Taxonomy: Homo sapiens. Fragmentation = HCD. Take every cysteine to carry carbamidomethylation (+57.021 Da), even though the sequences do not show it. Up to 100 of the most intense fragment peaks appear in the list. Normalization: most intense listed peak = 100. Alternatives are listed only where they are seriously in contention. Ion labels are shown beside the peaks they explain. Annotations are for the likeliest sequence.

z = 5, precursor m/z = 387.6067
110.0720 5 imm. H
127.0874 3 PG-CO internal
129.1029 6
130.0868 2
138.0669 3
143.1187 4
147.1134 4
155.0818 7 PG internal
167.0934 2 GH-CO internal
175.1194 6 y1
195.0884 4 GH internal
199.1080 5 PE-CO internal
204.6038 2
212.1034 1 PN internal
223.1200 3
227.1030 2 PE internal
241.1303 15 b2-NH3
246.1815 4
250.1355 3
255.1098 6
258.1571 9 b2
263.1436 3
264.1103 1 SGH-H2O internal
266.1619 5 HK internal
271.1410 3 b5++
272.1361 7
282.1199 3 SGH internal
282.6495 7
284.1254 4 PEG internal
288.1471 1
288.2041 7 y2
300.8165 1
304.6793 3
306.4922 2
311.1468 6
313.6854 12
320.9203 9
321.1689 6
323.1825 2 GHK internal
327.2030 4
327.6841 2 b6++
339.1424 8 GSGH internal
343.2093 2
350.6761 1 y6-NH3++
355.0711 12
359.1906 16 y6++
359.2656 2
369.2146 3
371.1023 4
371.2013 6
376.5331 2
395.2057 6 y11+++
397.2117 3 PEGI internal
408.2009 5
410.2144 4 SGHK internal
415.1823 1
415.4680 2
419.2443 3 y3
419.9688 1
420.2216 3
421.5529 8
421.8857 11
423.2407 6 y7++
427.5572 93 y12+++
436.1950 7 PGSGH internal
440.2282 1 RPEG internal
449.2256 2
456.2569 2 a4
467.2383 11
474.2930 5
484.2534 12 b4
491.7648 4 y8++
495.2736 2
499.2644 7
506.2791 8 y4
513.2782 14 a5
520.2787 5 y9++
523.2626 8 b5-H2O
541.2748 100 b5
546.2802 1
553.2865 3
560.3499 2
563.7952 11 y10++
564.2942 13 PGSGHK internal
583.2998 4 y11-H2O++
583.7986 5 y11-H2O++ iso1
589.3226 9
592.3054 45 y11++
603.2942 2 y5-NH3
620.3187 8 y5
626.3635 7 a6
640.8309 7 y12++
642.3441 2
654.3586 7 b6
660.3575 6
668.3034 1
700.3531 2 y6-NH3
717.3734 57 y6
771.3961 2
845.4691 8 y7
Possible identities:
  TRPEGIPGSGHKPNSMLR (99%)
Modifications: none
Calculated mass: 1932.9952 Da
Matched intensity: 72%
Protein match: MAP3K12-binding inhibitory protein 1 (MBIP, Q9NS73)
Protein positions: 224-241
Further peaks fit a co-eluting peptide: DRVQADDLVK, charge 3, m/z 386.88; its peaks: 147.1134 [y1] | 246.1815 [y2] | 272.1361 [b2] | 359.2656 [y3] | 474.2930 [y4] | 499.2644 [b4] | 589.3226 [y5] | 660.3575 [y6]